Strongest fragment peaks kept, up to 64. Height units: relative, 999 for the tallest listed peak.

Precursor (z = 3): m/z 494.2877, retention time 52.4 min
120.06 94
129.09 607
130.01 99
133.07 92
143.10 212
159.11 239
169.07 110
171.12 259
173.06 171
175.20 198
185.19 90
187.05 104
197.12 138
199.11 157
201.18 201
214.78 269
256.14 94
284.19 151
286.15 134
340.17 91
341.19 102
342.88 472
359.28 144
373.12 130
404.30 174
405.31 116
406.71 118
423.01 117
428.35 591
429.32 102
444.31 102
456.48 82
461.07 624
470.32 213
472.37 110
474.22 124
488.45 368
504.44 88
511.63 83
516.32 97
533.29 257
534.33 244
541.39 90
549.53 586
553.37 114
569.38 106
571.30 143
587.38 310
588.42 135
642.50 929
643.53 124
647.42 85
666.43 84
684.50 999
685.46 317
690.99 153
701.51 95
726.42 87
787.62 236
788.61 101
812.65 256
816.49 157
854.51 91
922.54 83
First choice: KINSPEGLTIPGVR
Confidence: fairly confident, 90%
Lower-ranked matches: -
Molecular formula: C65H113N19O20
Calculated monoisotopic mass: 1479.8409 Da
Precursor mass error: +0.2 ppm
Bond coverage: 6 of 13
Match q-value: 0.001
From protein: Rhoptry neck protein RON8 (RON8, S8F1T4)
Assigned peaks:
y(1)+ +R: 175.20
y(4)+ +PGV: 428.35
y(5)+ +I: 541.39
y(6)+ +T: 642.50
y(8)+ +GL: 812.65
b(7)+: 726.42
precursor-H2O+++: 488.45
y(4)+ 13C: 429.32
y(6)+ 13C: 643.53

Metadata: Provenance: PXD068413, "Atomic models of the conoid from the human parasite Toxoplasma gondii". The sample material stems from Toxoplasma gondii. The proteins were cleaved with trypsin. The instrument was Orbitrap Eclipse. Low-resolution MS/MS; allow 0.5 m/z on fragment masses.